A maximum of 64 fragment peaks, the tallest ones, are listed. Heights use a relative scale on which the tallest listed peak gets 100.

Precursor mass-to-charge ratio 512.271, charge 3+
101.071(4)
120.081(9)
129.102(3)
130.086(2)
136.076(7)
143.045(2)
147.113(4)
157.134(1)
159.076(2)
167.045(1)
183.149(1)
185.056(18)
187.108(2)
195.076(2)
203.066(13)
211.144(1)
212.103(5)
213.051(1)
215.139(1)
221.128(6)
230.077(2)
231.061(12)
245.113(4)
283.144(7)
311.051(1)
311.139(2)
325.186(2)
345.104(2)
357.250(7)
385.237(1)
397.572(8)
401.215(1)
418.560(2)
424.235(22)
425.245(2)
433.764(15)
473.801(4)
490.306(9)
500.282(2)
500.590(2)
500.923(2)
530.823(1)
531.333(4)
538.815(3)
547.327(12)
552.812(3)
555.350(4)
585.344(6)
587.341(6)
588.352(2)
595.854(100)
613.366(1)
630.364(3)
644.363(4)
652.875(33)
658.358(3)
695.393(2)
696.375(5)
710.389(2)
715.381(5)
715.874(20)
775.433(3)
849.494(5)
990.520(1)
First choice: DDNPNLPRLVRPE, probability 0.99
Molecular formula: C65H107N21O22
Calculated monoisotopic mass: 1533.7900 Da
Explained intensity: 58%
Protein's organism: Homo sapiens
Precursor neutral mass: 1533.791 Da
Peaks accounted for: y10^2 595.854 | y11^2 652.875 | y7^2 433.764 | a2 203.066 | b2 231.061 | y9^2 547.327 | y8^2 490.306 | y10^3 397.572 | y10-NH3^2 587.341 | int. NP 212.103 | y7-NH3 849.494 | y2 245.113 | y11-NH3^2 644.363 | y9-NH3^2 538.815 | int. DN 230.077 | y12^2 710.389 | b3 345.104 | int. PNL 325.186 | y4 500.282 | b2-H2O 213.051 | y5 613.366 | y6^2 385.237 | int. LP 211.144 | y3 401.215 | int. LP-CO 183.149

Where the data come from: Taxonomy: Homo sapiens. Conditions of this sample: method: Q Exactive, LC-MS/MS. Fragmentation: HCD.